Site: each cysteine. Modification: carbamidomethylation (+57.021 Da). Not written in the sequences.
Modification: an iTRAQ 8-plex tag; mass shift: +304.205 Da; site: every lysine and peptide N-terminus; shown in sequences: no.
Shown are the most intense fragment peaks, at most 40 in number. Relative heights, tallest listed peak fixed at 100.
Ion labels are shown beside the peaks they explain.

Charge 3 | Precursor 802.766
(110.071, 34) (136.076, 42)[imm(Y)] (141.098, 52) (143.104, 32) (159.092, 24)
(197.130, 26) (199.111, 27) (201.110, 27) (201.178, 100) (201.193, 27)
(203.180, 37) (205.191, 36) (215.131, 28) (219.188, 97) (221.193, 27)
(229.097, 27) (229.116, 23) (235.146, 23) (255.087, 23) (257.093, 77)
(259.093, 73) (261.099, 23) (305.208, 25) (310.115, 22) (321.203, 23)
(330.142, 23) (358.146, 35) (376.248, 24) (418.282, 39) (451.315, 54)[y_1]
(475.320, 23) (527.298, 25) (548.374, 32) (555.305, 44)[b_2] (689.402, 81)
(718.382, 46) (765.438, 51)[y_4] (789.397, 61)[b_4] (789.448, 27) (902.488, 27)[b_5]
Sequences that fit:
1. SYYAINTVYVYGQEK (90%)
Molecular formula: C98[13C]14H168N24[15N]2O32; Share of listed intensity explained: 18%; Backbone bonds with an ion: 5 of 14; Neutral mass: 2405.276 Da

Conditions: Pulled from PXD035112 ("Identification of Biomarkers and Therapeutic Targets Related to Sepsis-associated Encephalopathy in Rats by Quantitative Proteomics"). The biological source of the sample is Rattus norvegicus. Recorded for this sample: strain: Sprague-Dawley; material: whole brain tissue; time: 24 h after surgery; mixed groups: cecal ligation and puncture sepsis and sham surgery. Enzyme used for proteolysis: trypsin. The mass spectrometer used for acquisition was TripleTOF 5600.